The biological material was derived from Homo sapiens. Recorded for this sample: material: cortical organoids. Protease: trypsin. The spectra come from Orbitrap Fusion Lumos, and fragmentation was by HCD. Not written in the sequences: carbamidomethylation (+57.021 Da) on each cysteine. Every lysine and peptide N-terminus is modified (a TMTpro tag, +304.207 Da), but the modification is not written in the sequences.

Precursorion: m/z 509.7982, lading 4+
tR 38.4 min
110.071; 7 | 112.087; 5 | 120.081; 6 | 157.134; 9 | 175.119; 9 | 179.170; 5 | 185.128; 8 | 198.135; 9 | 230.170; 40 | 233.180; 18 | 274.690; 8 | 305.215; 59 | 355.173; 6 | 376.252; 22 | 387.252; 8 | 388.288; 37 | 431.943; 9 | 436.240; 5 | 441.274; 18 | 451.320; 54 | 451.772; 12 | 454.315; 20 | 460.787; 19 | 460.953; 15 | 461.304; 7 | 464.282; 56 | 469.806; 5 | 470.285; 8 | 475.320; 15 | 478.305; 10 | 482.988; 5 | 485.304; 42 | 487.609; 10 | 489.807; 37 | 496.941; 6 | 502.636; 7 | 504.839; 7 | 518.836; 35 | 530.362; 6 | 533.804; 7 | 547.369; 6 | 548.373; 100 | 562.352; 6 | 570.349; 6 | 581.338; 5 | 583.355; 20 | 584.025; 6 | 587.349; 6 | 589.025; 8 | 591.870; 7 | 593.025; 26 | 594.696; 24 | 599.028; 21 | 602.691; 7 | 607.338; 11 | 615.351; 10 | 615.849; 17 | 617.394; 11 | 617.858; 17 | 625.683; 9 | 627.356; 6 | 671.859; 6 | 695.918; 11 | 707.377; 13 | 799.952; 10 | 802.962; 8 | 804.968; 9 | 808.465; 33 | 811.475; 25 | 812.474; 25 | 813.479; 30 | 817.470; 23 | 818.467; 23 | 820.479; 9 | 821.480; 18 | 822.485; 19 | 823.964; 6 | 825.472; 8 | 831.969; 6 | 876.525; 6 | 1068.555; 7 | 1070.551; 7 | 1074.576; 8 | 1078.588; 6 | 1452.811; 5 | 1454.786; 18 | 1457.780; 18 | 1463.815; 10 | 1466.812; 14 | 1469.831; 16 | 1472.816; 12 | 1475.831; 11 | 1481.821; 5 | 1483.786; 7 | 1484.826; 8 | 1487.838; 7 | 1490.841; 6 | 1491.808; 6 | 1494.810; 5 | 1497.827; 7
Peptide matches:
- AVKEERS[Phospho]PK	0.99
Modifications: phosphorylation on S7
Elemental formula: C68[13C]21H154N17[15N]6O27P
Share of listed intensity explained: 31%
Cleavages seen: 8 of 8
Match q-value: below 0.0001
From protein: Protein ELYS (AHCTF1, Q8WYP5)
Location: 1990-1998
Organism: Homo sapiens
Observed mass: 2035.164 Da
Annotation: 112.087 is imm. R-17, 274.690 is y2^2, 305.215 is intact tag, 376.252 is b1, 387.252 is y4-98^2, 436.240 is y4^2, 441.274 is b6^3, 451.320 is y1, 451.772 is y5-98^2, 454.315 is b3^2, 475.320 is b2, 485.304 is prec-98^4, 496.941 is b7^3, 518.836 is b4^2, 530.362 is y2-18, 548.373 is y2, 583.355 is b5^2, 617.394 is y3-98, 695.918 is b7-98^2